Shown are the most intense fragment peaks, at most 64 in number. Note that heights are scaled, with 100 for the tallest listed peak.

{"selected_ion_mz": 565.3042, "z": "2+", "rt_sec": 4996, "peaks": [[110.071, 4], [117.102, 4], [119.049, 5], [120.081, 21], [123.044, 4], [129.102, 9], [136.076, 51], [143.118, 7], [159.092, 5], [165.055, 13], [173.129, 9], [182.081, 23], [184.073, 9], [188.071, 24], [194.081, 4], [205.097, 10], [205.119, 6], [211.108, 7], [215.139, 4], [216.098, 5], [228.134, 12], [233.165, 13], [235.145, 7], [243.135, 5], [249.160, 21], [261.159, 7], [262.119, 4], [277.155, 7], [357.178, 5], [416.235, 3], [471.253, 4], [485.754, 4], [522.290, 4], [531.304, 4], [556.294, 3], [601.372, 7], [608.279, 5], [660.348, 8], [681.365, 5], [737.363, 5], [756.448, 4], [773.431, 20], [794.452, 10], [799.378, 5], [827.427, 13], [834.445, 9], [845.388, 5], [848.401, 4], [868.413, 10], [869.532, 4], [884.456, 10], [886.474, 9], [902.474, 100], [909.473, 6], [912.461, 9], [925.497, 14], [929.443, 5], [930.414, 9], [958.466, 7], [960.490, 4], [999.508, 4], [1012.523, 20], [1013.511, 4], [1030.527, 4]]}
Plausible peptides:
1) VQELERIGW	99%
Error: +1.0 ppm
Cleavages seen: 7 of 8
Source protein: von Willebrand factor (VWF, P04275)
Residues: 1636-1644
Observed mass: 1128.594 Da
Peak labels: {"immonium W": 159.092, "y1": 205.097, "b2-NH3": 211.108, "b2": 228.134, "y2": 262.119, "b3": 357.178, "y4": 531.304, "precursor-H2O²⁺": 556.294, "y5": 660.348, "y6": 773.431, "y7-H2O": 884.456, "y7": 902.474, "y8-H2O": 1012.523, "y8-NH3": 1013.511, "y8": 1030.527}

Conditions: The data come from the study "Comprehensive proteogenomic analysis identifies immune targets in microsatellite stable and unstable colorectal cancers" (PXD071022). Source organism: Homo sapiens. Recorded for this sample: material: primary tumor tissue (colon); clinical group: gastrointestinal stromal tumor; extract: HLA class I peptides (W6/32 immunoprecipitation). Measurement was carried out with no protease digestion. Mass spectrometer: Orbitrap Ascend.